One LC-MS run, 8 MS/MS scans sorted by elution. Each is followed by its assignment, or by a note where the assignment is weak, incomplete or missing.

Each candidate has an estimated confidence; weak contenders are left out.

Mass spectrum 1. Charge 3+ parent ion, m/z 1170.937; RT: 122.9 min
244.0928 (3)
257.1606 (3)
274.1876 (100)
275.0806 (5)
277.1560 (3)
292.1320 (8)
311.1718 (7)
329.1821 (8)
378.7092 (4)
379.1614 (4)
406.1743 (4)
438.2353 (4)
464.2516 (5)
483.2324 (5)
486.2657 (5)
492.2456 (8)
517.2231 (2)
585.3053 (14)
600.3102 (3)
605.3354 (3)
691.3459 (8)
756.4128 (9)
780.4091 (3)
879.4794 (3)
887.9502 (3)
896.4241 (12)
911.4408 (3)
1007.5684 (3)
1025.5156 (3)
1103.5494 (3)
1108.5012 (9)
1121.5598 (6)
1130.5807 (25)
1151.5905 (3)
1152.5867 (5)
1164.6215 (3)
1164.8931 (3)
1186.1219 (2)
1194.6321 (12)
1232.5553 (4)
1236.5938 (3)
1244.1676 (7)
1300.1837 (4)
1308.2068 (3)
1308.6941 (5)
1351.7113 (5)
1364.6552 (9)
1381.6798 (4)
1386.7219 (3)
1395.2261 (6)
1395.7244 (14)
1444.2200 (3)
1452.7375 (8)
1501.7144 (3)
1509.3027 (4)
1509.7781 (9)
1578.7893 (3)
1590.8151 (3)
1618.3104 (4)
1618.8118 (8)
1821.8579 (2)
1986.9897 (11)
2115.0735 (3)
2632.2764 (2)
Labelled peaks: 274.1876 (y2 +VR) | 486.2657 (y4 +PD) | 600.3102 (y5 +N) | 756.4128 (y6 +R) | 378.7092 (y6++) | 585.3053 (y10++) | 1381.6798 (y12 +PD) | 691.3459 (y12++) | 887.9502 (y15++ +FFV) | 1025.5156 (y17++ +FQ) | 1130.5807 (y19++ +PL) | 1194.6321 (y20++ +K) | 1244.1676 (y21++ +V) | 1308.2068 (y22++ +Q) | 1351.7113 (y23++ +S) | 1395.2261 (y24++ +S) | 1452.7375 (y25++ +D) | 1590.8151 (y27++ +YL) | 329.1821 (b3 +LSQ) | 492.2456 (b4 +Y) | 605.3354 (b5 +L) | 1121.5598 (b10) | 1618.3104 (b28++) | 257.1606 (y2-NH3) | 1151.5905 (y10-H2O) | 1152.5867 (y10-NH3) | 1364.6552 (y12-NH3) | 1186.1219 (y20-NH3++) | 1386.7219 (y24-NH3++) | 1444.2200 (y25-NH3++) | 311.1718 (b3-H2O) | 1103.5494 (b10-H2O) | 464.2516 (a4) | 277.1560 (internal YL) | 292.1320 (internal QY) | 379.1614 (internal SQY) | 483.2324 (internal DRNP) | 780.4091 (internal PLFQFF) | 1395.7244 (y24++ isotope) | 1618.8118 (b28++ isotope)
Candidate: LSQYLDSSQVKPLFQFFVPDALNDRNPDVR at M+2
Confidence: 0.99
Lower-ranked matches: none
Mods: none; Source protein: Stalled ribosome sensor GCN1 (Gcn1, E9PVA8)

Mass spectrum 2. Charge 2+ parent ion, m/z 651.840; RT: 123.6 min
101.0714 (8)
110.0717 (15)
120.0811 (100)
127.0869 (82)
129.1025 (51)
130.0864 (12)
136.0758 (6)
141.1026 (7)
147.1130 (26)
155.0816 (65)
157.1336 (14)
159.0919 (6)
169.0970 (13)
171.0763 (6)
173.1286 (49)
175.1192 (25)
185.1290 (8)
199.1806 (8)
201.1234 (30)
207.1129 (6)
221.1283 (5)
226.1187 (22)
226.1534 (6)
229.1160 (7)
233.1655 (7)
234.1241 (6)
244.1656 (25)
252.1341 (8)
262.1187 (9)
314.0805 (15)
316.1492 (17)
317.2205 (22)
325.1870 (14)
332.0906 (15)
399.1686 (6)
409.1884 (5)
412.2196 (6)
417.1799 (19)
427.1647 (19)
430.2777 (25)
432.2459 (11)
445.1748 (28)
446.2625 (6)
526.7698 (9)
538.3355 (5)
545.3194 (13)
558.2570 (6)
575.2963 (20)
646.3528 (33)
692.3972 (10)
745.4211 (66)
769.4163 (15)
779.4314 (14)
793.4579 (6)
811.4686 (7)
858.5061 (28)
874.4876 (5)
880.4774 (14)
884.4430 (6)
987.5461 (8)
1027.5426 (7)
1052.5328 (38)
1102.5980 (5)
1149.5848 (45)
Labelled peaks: 175.1192 (y1 +R) | 430.2777 (y4 +LAA) | 646.3528 (y6 +TD) | 745.4211 (y7 +V) | 858.5061 (y8 +I) | 332.0906 (b3 +C[+39.9949]ST) | 445.1748 (b4 +L) | 558.2570 (b5 +I) | 314.0805 (b3-H2O) | 427.1647 (b4-H2O) | 417.1799 (a4) | 316.1492 (internal VTD)
Candidate: C[+39.9949]STLIVTDLAAR
Confidence: 0.70
Lower-ranked matches: none

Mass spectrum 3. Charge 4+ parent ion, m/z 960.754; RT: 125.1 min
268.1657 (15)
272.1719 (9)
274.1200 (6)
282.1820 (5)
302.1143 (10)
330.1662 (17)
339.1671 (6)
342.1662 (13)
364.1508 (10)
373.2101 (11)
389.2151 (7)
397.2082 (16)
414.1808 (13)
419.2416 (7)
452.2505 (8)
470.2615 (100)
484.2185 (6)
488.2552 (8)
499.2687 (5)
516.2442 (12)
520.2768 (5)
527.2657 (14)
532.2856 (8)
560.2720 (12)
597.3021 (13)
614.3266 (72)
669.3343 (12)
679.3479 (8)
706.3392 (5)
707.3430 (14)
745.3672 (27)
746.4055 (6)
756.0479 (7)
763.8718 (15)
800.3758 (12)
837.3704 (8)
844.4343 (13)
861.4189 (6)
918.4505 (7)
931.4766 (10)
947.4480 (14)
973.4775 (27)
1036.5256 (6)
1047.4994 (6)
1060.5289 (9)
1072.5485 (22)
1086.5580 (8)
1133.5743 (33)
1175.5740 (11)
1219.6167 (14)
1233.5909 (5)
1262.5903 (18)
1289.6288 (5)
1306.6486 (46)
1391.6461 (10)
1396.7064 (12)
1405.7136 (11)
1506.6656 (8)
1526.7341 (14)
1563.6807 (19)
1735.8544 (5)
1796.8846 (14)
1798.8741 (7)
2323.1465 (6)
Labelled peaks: 373.2101 (y3 +PEK) | 470.2615 (y4 +P) | 746.4055 (y6 +YI) | 861.4189 (y7 +D) | 918.4505 (y8 +G) | 1047.4994 (y9 +E) | 1175.5740 (y10 +K) | 1391.6461 (y12 +SE) | 1036.5256 (y18++) | 1133.5743 (y20++ +PP) | 756.0479 (y20+++) | 1396.7064 (y25++) | 931.4766 (y25+++) | 452.2505 (y4-H2O) | 268.1657 (internal PVA) | 364.1508 (internal AEY) | 397.2082 (internal PVAE) | 414.1808 (internal PGMQ) | 527.2657 (internal PGMQL) | 532.2856 (internal PPHLS) | 560.2720 (internal PVAEY) | 707.3430 (internal PVAEYF)
Candidate: LLLPVAEYFPGMQLPPHLSPFVSEKEGDYIPPEK at M+2
Confidence: 0.90
Lower-ranked matches: none
Mods: none; Source protein: Pescadillo homolog (Pes1, Q9EQ61)

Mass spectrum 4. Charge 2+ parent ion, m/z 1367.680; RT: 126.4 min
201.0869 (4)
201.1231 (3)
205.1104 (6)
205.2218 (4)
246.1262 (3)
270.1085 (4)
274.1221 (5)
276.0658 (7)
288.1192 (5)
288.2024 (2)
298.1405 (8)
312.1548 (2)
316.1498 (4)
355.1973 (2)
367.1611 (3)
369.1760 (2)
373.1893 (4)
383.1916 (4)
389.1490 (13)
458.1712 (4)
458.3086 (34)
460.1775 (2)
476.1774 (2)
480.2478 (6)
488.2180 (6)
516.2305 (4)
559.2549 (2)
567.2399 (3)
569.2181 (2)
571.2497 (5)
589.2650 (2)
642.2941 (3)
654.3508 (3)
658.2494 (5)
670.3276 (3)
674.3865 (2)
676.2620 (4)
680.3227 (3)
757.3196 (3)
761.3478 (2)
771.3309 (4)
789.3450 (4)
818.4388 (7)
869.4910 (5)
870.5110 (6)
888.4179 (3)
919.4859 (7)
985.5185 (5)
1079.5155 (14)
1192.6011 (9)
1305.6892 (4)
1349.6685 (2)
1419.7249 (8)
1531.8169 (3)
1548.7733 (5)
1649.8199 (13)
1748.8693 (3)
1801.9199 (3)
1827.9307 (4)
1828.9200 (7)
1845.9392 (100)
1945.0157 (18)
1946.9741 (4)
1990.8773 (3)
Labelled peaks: 288.2024 (y2 +IR) | 458.3086 (y4 +GI) | 674.3865 (y6 +TD) | 818.4388 (y8 +GS) | 919.4859 (y9 +T) | 1079.5155 (y10 +C[+57.0215]) | 1192.6011 (y11 +L) | 1305.6892 (y12 +L) | 1419.7249 (y13 +N) | 1548.7733 (y14 +E) | 1649.8199 (y15 +T) | 1845.9392 (y17 +PV) | 1945.0157 (y18 +V) | 201.0869 (b2 +AE) | 288.1192 (b3 +S) | 516.2305 (b5 +ID) | 676.2620 (b6 +C[+57.0215]) | 789.3450 (b7 +I) | 888.4179 (b8 +V) | 1827.9307 (y17-H2O) | 1828.9200 (y17-NH3) | 270.1085 (b3-H2O) | 383.1916 (b4-H2O) | 658.2494 (b6-H2O) | 771.3309 (b7-H2O) | 761.3478 (a7) | 201.1231 (internal SI) | 246.1262 (internal C[+57.0215]I-CO) | 274.1221 (internal C[+57.0215]I) | 276.0658 (internal DC[+57.0215]) | 298.1405 (internal SID-H2O) | 316.1498 (internal SID) | 373.1893 (internal C[+57.0215]IV) | 389.1490 (internal IDC[+57.0215]) | 488.2180 (internal DC[+57.0215]IV) | 654.3508 (internal PVTENL)
Candidate: AESIDC[+57.0215]IVPVTENLLC[+57.0215]TGSTDGIIR at M+1
Confidence: 0.99
Lower-ranked matches: none
Mods: carbamidomethylation on C6 and carbamidomethylation on C16; Source protein: WD repeat-containing protein 55 (Wdr55, Q9CX97)

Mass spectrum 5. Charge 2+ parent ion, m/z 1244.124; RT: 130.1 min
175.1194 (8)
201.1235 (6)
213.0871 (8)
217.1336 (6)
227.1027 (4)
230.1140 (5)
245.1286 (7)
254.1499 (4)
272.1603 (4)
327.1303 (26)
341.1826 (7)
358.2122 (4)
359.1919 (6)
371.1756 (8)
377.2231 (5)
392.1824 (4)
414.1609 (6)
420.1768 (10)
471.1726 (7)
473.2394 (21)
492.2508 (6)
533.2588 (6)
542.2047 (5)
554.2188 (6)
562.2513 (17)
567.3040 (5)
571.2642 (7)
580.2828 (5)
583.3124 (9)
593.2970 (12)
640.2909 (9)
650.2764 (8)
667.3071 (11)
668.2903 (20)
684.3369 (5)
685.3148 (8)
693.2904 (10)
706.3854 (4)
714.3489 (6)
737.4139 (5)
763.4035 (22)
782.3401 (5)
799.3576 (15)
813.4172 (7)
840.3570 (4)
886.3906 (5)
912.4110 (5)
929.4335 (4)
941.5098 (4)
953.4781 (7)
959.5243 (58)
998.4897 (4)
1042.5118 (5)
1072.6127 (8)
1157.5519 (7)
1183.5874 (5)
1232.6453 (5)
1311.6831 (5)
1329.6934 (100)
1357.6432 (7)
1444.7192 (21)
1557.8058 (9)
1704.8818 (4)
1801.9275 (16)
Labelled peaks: 377.2231 (y3 +MVK) | 492.2508 (y4 +D) | 593.2970 (y5 +T) | 706.3854 (y6 +L) | 763.4035 (y7 +G) | 959.5243 (y9 +PV) | 1072.6127 (y10 +L) | 1232.6453 (y11 +C[+57.0215]) | 1329.6934 (y12 +P) | 1444.7192 (y13 +D) | 1557.8058 (y14 +L) | 1704.8818 (y15 +F) | 1801.9275 (y16 +P) | 272.1603 (b3 +TGL) | 359.1919 (b4 +S) | 571.2642 (b6 +PD) | 685.3148 (b7 +N) | 929.4335 (b9 +PF) | 1042.5118 (b10 +L) | 1157.5519 (b11 +D) | 941.5098 (y9-H2O) | 1311.6831 (y12-H2O) | 714.3489 (y13-NH3++) | 254.1499 (b3-H2O) | 341.1826 (b4-H2O) | 667.3071 (b7-H2O) | 668.2903 (b7-NH3) | 912.4110 (b9-NH3) | 201.1235 (internal LS) | 213.0871 (internal PD) | 217.1336 (internal PF-CO) | 245.1286 (internal PF) | 327.1303 (internal PDN) | 358.2122 (internal PFL) | 371.1756 (internal PC[+57.0215]L) | 414.1609 (internal SPDN) | 473.2394 (internal PFLD) | 583.3124 (internal PVGLTD) | 684.3369 (internal PDNPFL)
Candidate: TGLSPDNPFLDPC[+57.0215]LPVGLTDMVK at M+1
Confidence: 0.99
Lower-ranked matches: none
Mods: carbamidomethylation on C13; Source protein: Ectonucleoside triphosphate diphosphohydrolase 7 (Entpd7, Q3TCT4)

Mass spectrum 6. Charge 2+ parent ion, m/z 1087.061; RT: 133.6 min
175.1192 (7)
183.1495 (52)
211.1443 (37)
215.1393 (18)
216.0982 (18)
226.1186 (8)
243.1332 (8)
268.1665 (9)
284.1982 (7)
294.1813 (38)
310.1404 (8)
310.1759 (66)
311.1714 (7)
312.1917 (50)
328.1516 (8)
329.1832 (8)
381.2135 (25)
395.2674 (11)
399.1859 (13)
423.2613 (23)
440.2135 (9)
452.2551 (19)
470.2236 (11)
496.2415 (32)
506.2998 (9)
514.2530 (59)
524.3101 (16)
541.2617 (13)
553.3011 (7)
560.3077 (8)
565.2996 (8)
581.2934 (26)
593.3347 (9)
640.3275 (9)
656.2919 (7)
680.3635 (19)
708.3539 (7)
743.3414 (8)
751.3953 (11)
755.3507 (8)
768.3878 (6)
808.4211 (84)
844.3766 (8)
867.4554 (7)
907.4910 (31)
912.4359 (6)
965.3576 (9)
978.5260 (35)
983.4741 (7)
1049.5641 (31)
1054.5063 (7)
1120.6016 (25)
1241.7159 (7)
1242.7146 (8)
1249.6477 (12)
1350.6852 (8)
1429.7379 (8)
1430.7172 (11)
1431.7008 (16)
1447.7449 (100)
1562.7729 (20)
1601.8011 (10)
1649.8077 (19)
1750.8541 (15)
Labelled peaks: 294.1813 (y2 +FK) | 381.2135 (y3 +S) | 452.2551 (y4 +A) | 581.2934 (y5 +E) | 680.3635 (y6 +V) | 751.3953 (y7 +A) | 808.4211 (y8 +G) | 907.4910 (y9 +V) | 978.5260 (y10 +A) | 1049.5641 (y11 +A) | 1120.6016 (y12 +A) | 1249.6477 (y13 +E) | 1350.6852 (y14 +T) | 1447.7449 (y15 +P) | 1562.7729 (y16 +D) | 1649.8077 (y17 +S) | 1750.8541 (y18 +T) | 310.1759 (b3 +[+27.9949]-LAP) | 423.2613 (b4 +I) | 524.3101 (b5 +T) | 1429.7379 (y15-H2O) | 1430.7172 (y15-NH3) | 506.2998 (b5-H2O) | 593.3347 (b6-H2O) | 708.3539 (b7-H2O) | 395.2674 (a4) | 183.1495 (internal PI-CO) | 211.1443 (internal PI) | 215.1393 (internal IT) | 310.1404 (internal PTE-H2O) | 312.1917 (internal PIT) | 328.1516 (internal PTE) | 399.1859 (internal PTEA) | 470.2236 (internal PTEAA) | 514.2530 (internal PITSD) | 541.2617 (internal PTEAAA)
Candidate: [+27.9949]-LAPITSDPTEAAAVGAVEASFK
Confidence: 0.85
Lower-ranked matches: none
Mods: formylation on the N-terminus; Source protein: Pyruvate kinase PKM (Pkm, P52480)

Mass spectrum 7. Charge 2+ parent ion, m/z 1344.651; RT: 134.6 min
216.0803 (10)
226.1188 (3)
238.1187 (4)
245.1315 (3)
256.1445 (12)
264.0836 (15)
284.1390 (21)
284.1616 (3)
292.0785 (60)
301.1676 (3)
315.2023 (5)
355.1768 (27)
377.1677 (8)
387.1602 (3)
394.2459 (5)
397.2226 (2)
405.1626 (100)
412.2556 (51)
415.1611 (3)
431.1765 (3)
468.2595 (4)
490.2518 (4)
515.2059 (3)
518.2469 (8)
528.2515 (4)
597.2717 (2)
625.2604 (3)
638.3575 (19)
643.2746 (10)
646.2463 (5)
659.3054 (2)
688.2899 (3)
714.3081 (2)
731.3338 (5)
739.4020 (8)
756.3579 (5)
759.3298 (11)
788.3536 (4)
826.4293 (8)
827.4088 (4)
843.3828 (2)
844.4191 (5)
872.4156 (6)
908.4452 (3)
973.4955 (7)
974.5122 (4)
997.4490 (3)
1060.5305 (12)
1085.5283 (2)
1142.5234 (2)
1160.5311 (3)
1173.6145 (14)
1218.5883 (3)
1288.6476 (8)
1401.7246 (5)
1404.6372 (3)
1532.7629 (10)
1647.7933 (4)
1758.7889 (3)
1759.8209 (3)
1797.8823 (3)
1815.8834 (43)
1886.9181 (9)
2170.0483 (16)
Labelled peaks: 315.2023 (y3 +PAK) | 412.2556 (y4 +P) | 739.4020 (y7 +TPE) | 826.4293 (y8 +S) | 973.4955 (y9 +F) | 1060.5305 (y10 +S) | 1173.6145 (y11 +L) | 1288.6476 (y12 +D) | 1401.7246 (y13 +L) | 1532.7629 (y14 +M) | 1647.7933 (y15 +D) | 1815.8834 (y17 +PA) | 908.4452 (y17++) | 1886.9181 (y18 +A) | 2170.0483 (y20 +PW) | 1085.5283 (y20++) | 292.0785 (b2 +C[+57.0215]M) | 405.1626 (b3 +L) | 518.2469 (b4 +L) | 872.4156 (b7 +PWA) | 394.2459 (y4-H2O) | 1797.8823 (y17-H2O) | 264.0836 (a2) | 377.1677 (a3) | 490.2518 (a4) | 844.4191 (a7) | 245.1315 (internal ML) | 256.1445 (internal PW-CO) | 284.1390 (internal PW) | 355.1768 (internal PWA) | 397.2226 (internal LPW) | 415.1611 (internal PADM) | 468.2595 (internal LPWA) | 528.2515 (internal PADML) | 643.2746 (internal PADMLD)
Candidate: C[+57.0215]MLLPWAPADMLDLSFSTPEPPAK at M+1
Confidence: 0.99
Lower-ranked matches: none
Mods: carbamidomethylation on C1; Source protein: Tubulin--tyrosine ligase-like protein 12 (Ttll12, Q3UDE2)

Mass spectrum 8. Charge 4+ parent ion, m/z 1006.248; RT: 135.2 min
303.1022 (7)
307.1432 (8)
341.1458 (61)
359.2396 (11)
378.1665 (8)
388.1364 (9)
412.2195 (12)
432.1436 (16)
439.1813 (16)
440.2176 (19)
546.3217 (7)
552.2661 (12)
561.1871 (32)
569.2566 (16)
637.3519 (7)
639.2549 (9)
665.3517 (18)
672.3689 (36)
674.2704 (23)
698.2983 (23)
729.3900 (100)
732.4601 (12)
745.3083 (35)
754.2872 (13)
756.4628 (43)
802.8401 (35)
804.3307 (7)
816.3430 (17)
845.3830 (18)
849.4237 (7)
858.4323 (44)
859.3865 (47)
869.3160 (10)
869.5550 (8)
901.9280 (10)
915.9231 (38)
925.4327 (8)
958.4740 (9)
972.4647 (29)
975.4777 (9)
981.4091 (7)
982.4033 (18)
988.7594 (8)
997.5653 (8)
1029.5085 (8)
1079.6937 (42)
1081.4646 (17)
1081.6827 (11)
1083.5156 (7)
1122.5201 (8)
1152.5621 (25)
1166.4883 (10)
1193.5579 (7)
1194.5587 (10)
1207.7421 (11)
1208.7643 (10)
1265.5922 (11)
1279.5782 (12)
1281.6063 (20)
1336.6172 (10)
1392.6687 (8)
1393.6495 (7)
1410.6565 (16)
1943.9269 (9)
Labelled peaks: 359.2396 (y3 +ALR) | 672.3689 (y6 +PSE) | 729.3900 (y7 +G) | 858.4323 (y8 +E) | 1152.5621 (y10 +FF) | 1281.6063 (y11 +E) | 1410.6565 (y12 +E) | 925.4327 (y16++) | 665.3517 (b6) | 915.9231 (b16++) | 1943.9269 (b17 +L) | 972.4647 (b17++) | 1029.5085 (y18-H2O++) | 637.3519 (a6) | 341.1458 (internal PQD) | 439.1813 (internal PPED) | 440.2176 (internal PQDV) | 552.2661 (internal PPEDI) | 569.2566 (internal PQDVE) | 698.2983 (internal PQDVEE)
Candidate: LLPPEDILPSPHC[+57.0215]MDDLLLPQDVEEFFEGPSEALR at M+3
Confidence: 0.90
Lower-ranked matches: none
Mods: carbamidomethylation on C13

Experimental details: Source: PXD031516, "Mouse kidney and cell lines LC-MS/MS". The sample was sourced from Mus musculus. The study characterises ZNG1 (a COG0523 GTPase) as a zinc metallochaperone that activates the zinc metalloprotease METAP1 and regulates cellular zinc homeostasis. Mouse tissues from wild-type and Zng1 knockout mice, some fed a low-zinc diet, were analysed by shotgun and targeted or data-independent proteomics. Only a single wild-type run is deposited here. Experimental condition: genotype: wild type. The peptides come from proteins digested with trypsin. Fragmentation type: HCD.